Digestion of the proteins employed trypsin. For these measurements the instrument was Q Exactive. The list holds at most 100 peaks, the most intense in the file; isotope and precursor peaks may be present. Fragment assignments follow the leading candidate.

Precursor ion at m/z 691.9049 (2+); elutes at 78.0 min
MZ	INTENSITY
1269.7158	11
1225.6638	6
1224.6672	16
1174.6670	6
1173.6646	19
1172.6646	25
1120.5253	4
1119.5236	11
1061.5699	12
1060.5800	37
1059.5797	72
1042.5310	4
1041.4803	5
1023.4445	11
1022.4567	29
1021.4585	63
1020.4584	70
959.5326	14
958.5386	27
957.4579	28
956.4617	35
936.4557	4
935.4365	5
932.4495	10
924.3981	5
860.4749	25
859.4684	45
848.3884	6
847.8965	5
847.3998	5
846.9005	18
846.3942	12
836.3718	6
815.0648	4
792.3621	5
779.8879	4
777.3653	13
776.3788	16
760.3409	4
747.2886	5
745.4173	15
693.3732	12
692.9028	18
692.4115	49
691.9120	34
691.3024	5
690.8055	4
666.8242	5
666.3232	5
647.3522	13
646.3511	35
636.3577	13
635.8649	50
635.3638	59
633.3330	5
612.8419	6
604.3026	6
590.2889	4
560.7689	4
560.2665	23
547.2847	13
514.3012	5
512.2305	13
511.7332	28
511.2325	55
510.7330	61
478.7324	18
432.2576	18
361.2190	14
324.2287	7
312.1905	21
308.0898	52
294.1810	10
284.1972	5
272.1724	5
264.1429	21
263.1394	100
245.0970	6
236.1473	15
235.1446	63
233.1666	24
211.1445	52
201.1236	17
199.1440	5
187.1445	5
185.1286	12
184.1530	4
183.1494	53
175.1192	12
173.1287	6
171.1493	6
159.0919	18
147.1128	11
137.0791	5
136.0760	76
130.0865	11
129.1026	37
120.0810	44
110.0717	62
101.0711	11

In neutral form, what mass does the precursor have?
The calculation (m/z − 1.00728) × 2 returns 1381.795 Da.

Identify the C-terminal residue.
R = arginine.

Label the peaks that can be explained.
175.12: y1 | 183.15: a2 | 184.15: a2 isotope | 211.14: b2 | 294.18: PIT-H2O internal | 312.19: PIT internal | 324.23: b3 | 432.26: y4 | 547.28: y5 | 635.36: y12++ | 635.86: y12++ isotope | 646.35: y6 | 647.35: y6 isotope | 745.42: y7 | 859.47: y8 | 860.47: y8 isotope | 958.54: y9 | 1059.58: y10 | 1060.58: y10 isotope | 1172.66: y11 | 1173.66: y11 isotope | 1174.67: y11 2nd isotope | 1269.72: y12

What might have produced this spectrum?
IPITVNVVDTVGR (0.99)
Probably mixed in: YVVPM[Oxidation]WNDVSR (2+, m/z 691.33): 263.14: b2 | 361.22: y3 | 590.29: y5 | 1020.46: y8 | 1119.52: y9